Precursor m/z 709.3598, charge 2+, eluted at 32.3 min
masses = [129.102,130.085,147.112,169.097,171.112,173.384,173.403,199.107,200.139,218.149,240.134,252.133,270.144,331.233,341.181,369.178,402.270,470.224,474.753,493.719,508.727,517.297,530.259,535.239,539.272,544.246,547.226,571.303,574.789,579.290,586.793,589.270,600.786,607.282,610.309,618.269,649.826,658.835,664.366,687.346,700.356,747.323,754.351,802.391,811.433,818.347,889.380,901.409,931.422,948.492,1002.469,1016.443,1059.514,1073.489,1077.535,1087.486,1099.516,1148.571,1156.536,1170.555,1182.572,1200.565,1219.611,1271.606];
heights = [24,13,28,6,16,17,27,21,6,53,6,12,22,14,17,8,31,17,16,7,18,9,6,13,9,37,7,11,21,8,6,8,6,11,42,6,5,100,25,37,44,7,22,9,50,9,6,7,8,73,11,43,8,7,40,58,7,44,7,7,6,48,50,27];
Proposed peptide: TPAAQ(deam)HFFDALAK
Confidence in the match: near certain
Modified residues: deamidation on Q5; Bond coverage: 12 of 12; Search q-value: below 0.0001; Protein: NMT1/THI5 like protein (FEAC_16880, A0A0D8FTJ8); Location: 244-256; Residues the ladder does not order: none
Peaks accounted for:
129.102: y1-H2O
130.085: y1-NH3
147.112: y1
169.097: int(PA)
171.112: a2
199.107: b2
200.139: y2-H2O
218.149: y2
240.134: int(PAA)
252.133: b3-H2O
270.144: b3
331.233: y3
341.181: b4
369.178: int(PAAQ(deam))
402.270: y4
470.224: b5
474.753: y8++
508.727: b9++
517.297: y5
535.239: b10-H2O++
539.272: y9++
544.246: b10++
547.226: int(HFFD)
574.789: y10++
579.290: a6
589.270: b6-H2O
600.786: b11++
607.282: b6
610.309: y11++
649.826: y12-H2O++
658.835: y12++
664.366: y6
700.356: prec-H2O++
754.351: b7
811.433: y7
948.492: y8
1016.443: b9
1077.535: y9
1087.486: b10
1148.571: y10
1200.565: b11
1219.611: y11
1271.606: b12

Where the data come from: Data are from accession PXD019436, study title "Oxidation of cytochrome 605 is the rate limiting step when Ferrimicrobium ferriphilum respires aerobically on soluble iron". The sample was prepared from Ferrimicrobium acidiphilum DSM 19497. Experimental condition: run type: fraction series; strain: DSM 19497; material: cells; fraction: basic reverse phase fraction 11. Proteolytic enzyme: trypsin. Instrument and fragmentation method: Orbitrap Fusion, HCD.